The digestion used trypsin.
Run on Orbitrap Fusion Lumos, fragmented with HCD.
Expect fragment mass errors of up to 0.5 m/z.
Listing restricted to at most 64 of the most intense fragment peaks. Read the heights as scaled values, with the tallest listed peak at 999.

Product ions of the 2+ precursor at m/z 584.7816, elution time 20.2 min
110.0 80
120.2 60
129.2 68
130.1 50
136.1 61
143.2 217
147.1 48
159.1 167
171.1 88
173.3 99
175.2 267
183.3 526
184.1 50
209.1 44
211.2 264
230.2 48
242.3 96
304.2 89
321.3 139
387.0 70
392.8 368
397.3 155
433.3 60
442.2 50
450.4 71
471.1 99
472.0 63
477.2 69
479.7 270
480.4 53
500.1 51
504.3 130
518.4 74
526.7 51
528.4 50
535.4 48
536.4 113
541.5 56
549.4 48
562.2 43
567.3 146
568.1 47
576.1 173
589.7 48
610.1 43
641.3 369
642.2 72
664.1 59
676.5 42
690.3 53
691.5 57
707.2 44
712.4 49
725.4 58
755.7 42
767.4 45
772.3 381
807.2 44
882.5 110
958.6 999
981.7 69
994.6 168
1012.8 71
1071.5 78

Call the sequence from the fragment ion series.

The neutral mass of the precursor (m/z 584.7816, 2+) is 1167.549 Da.

From a start of water plus a proton (19.018), the y ions read from the C-terminal end:
y1 175.2: +156.2 = R
y2 304.2: +129.0 = E
y3 433.3: +129.1 = E
y4 504.3: +71.0 = A
y5 641.3: +137.0 = H
y6 772.3: +131.0 = M
y7 958.6: +186.3 = W
y8 1071.5: +112.9 = L/I
From the last y ion to the intact peptide (MH+): 97.1 = P

From the N-terminus, the b series, with one proton (1.007) as its origin:
b2 211.2: +210.2 = perhaps L/I + P (order unknown)
b3 397.3: +186.1 = W
b4 528.4: +131.1 = M
b? 994.6: +466.2 = unidentified residues
Interval from the last b ion to the full peptide (MH+ less H2O): 155.9 = R

We match the spectrum to PIWMHAEER, calculated mass 1167.550 Da. Telling L from I takes more than these masses.

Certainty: 99%
Ion assignments: 110.0 imm H, 159.1 imm W, 175.2 y1, 183.3 a2, 211.2 b2, 304.2 y2, 321.3 y5(2+), 387.0 y6(2+), 397.3 b3, 433.3 y3, 479.7 y7(2+), 504.3 y4, 528.4 b4, 536.4 y8(2+), 576.1 prec-18(2+), 641.3 y5, 642.2 y5 M+1, 772.3 y6, 958.6 y7, 994.6 b8, 1071.5 y8